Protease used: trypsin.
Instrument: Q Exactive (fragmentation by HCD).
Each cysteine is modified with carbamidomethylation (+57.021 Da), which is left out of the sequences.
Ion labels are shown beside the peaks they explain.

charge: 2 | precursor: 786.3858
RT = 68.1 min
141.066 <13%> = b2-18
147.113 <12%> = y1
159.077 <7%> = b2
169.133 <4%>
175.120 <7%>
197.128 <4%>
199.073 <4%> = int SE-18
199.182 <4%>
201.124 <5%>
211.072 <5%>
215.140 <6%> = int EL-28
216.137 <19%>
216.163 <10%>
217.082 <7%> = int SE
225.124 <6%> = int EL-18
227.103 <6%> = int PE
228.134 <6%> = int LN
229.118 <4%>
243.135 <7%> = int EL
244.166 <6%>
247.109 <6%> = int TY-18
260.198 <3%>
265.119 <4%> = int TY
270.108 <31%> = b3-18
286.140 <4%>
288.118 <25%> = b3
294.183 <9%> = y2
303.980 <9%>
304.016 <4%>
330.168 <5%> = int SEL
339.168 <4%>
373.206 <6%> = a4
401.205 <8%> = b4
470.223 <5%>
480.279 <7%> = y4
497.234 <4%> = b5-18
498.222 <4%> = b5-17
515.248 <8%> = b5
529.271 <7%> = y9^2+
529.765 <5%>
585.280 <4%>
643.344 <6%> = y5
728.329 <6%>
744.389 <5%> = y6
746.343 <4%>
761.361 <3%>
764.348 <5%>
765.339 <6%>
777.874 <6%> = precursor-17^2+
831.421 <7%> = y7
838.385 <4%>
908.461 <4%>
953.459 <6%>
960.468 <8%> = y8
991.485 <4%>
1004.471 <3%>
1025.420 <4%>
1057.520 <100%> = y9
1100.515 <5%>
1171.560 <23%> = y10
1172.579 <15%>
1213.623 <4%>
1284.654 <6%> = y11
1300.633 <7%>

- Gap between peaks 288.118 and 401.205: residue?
  The spacing of 113.087 matches leucine or isoleucine (L/I), whose residue mass is 113.084.

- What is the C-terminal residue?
  The residue is lysine (K).

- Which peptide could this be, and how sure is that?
  ASELNPESTYSVFK (prob. 99%)